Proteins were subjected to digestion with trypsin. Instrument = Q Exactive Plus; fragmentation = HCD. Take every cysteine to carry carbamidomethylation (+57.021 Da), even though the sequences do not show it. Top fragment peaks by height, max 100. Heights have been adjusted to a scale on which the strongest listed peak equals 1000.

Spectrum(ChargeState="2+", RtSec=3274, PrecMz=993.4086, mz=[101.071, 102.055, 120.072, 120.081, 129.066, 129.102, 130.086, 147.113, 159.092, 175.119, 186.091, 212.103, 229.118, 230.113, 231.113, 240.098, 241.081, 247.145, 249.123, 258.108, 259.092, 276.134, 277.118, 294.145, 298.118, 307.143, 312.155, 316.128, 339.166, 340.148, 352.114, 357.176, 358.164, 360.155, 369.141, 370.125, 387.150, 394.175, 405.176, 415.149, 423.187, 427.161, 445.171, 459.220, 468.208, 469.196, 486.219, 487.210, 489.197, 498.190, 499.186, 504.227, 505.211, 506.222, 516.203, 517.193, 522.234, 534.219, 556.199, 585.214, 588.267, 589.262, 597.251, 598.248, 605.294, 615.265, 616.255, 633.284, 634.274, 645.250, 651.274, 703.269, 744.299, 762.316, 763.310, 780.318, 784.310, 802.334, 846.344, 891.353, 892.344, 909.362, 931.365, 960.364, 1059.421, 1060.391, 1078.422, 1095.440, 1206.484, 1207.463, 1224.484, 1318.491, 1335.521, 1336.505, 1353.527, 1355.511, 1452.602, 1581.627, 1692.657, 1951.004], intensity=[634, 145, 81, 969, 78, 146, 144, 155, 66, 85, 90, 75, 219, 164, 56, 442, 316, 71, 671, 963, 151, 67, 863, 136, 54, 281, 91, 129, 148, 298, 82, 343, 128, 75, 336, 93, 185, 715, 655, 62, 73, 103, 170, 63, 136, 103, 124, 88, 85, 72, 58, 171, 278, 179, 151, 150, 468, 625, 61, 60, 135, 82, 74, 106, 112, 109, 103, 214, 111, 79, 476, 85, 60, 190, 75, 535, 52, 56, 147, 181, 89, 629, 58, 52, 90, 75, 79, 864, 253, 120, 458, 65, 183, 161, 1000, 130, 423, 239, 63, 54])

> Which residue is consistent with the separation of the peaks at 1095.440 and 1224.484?
The residue mass of glutamate (E) is 129.043, which matches the gap of 129.044.

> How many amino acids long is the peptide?
A total of 15 residues.

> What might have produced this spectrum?
FEQEVEEWEEEQSCK (confidence 99%)

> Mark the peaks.
101.071 (imm Q) | 102.055 (imm E) | 120.081 (imm F) | 129.102 (y(1)-H2O) | 130.086 (y(1)-NH3) | 147.113 (y(1)) | 159.092 (imm W) | 229.118 (int. EV) | 230.113 (int. EQ-CO) | 240.098 (int. EQ-H2O) | 241.081 (int. EE-H2O) | 249.123 (a(2)) | 258.108 (int. EQ) | 259.092 (int. EE) | 277.118 (b(2)) | 298.118 (int. EW-H2O) | 307.143 (y(2)) | 316.128 (int. EW) | 339.166 (int. QEV-H2O) | 357.176 (int. QEV) | 369.141 (int. EQE-H2O) | 387.150 (int. EQE) | 394.175 (y(3)) | 405.176 (b(3)) | 427.161 (int. EEW-H2O) | 445.171 (int. EEW) | 486.219 (int. EQEV) | 504.227 (y(4)-H2O) | 505.211 (y(4)-NH3) | 506.222 (a(4)) | 516.203 (b(4)-H2O) | 517.193 (b(4)-NH3) | 522.234 (y(4)) | 534.219 (b(4)) | 605.294 (a(5)) | 616.255 (b(5)-NH3) | 633.284 (b(5)) | 651.274 (y(5)) | 780.318 (y(6)) | 846.344 (y(13)-H2O^2) | 891.353 (y(7)-H2O) | 892.344 (y(7)-NH3) | 909.362 (y(7)) | 1078.422 (y(8)-NH3) | 1095.440 (y(8)) | 1206.484 (b(9)) | 1207.463 (y(9)-NH3) | 1224.484 (y(9)) | 1335.521 (b(10)) | 1336.505 (y(10)-NH3) | 1353.527 (y(10)) | 1452.602 (y(11)) | 1581.627 (y(12)) | 1692.657 (y(13)-NH3)

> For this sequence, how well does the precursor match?
Error +1.5 ppm vs. calculated m/z 993.4071.

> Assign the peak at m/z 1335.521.
The ion b(10) gives the peak at m/z 1335.521; it corresponds to the first 10 residues (FEQEVEEWEE), charge 1+.

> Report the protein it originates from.
Ubiquitin carboxyl-terminal hydrolase 28 (USP28, Q96RU2), residues 688 to 702.